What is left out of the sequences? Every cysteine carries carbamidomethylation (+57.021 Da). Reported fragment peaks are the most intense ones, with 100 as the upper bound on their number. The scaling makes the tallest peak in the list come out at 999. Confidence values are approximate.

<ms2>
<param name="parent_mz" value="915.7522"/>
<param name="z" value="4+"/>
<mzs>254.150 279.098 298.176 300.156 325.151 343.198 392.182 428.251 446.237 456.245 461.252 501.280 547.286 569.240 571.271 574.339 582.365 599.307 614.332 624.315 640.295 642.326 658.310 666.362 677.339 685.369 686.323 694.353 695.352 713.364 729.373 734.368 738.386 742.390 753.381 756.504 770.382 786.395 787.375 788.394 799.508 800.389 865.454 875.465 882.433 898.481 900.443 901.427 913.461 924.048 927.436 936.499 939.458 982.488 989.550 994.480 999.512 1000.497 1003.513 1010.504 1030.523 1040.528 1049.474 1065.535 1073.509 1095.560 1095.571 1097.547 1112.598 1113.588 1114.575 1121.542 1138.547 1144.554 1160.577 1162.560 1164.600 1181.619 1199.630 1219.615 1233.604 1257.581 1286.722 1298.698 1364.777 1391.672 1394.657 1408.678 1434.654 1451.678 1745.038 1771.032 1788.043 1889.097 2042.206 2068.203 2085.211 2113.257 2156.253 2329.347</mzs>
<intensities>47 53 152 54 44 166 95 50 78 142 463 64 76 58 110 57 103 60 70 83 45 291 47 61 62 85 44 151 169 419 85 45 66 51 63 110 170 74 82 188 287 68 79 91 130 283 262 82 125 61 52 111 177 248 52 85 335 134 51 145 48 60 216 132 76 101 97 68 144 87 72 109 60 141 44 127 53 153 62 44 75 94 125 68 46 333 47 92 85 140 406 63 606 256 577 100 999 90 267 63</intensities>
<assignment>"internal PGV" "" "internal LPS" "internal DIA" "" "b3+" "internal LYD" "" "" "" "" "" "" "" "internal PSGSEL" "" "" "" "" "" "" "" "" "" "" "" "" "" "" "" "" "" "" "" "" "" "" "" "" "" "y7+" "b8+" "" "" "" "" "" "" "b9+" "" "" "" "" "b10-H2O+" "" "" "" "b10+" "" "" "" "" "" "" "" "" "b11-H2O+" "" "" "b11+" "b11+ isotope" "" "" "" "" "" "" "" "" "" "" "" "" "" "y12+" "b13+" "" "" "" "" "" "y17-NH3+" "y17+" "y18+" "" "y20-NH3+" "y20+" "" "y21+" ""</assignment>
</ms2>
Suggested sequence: TQLPSGSELSLYDIAPVTPGVAVDLSHIPTAVK(carb)IK (speculative)

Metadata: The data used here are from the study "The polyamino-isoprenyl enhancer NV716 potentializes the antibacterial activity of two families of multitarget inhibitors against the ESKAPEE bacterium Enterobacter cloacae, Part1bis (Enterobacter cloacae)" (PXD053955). Taxon: Enterobacter cloacae. Experimental condition: strain: ATCC 23355; material: cell lysate; extract: streptavidin enrichment of click-labelled proteins. The protease used was trypsin. The mass spectrometer used for acquisition was Q Exactive Plus. Where isotope peaks gave a fragment's charge, it was converted to its singly charged m/z.